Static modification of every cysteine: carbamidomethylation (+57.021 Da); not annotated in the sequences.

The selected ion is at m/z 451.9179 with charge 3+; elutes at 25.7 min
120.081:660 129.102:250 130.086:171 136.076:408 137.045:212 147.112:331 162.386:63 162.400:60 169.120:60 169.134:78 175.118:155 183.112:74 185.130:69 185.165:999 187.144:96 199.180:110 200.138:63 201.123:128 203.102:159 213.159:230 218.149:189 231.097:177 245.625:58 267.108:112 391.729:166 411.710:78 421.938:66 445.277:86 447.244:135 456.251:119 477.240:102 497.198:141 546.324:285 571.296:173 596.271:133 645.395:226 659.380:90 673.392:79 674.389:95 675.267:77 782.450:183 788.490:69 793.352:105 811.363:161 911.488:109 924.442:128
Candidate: VITEEHVTNLAK (0.99)
Modifications: none
Formula: C59H100N16O20
Theoretical neutral mass: 1352.7300 Da
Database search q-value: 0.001
Observed mass: 1352.732 Da
Order not shown by the fragments: V1-I2, T3-E4, N9-L10
Labelled peaks:
147.112,y1
218.149,y2
445.277,y4
546.324,y5
645.395,y6
782.450,y7
391.729,y7++
911.488,y8
456.251,y8++
571.296,y10++
213.159,b2
129.102,y1-H2O
130.086,y1-NH3
200.138,y2-H2O
201.123,y2-NH3
447.244,y8-H2O++
185.165,a2
185.130,int LA
203.102,int TE-CO
231.097,int TE
267.108,int EH
497.198,int TEEH

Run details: Proteolysis was carried out with trypsin. MS instrument: Q Exactive HF | fragmentation: HCD.